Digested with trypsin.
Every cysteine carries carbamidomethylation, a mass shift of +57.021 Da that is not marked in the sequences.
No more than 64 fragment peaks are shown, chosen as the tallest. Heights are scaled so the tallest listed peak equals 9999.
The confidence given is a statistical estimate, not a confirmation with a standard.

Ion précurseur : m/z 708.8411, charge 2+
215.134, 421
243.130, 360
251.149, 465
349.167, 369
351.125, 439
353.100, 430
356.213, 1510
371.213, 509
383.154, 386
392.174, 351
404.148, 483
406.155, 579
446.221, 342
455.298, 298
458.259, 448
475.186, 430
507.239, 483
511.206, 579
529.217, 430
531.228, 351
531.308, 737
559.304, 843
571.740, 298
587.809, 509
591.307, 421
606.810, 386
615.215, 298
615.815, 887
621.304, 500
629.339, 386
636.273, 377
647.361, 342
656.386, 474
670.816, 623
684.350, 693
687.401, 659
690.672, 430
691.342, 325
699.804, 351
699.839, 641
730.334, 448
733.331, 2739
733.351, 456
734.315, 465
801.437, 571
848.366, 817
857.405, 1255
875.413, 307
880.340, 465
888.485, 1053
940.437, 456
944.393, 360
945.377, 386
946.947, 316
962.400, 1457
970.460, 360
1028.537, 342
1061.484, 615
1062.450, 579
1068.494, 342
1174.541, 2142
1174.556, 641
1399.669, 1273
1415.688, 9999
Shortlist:
- EIIVNDPETGDSK (0.99)
Modified residues: none; Calculated mass: 1415.6780 Da; Error: -7.3 ppm; Intensity explained: 26%; Cleavages seen: 8 of 12; Residues the ladder does not order: E1-I2, T9-G10, D11-K13
Assigned peaks: a(2) = 215.134, b(2) = 243.130, y(3) = 349.167, b(3) = 356.213, y(5) = 507.239, y(10)++ = 531.228, y(6) = 636.273, b(6) = 684.350, parent-H2O++ = 699.839, y(7) = 733.331, y(8) = 848.366, y(9)-H2O = 944.393, y(9)-NH3 = 945.377, y(9) = 962.400, y(10) = 1061.484, b(10) = 1068.494, y(11) = 1174.556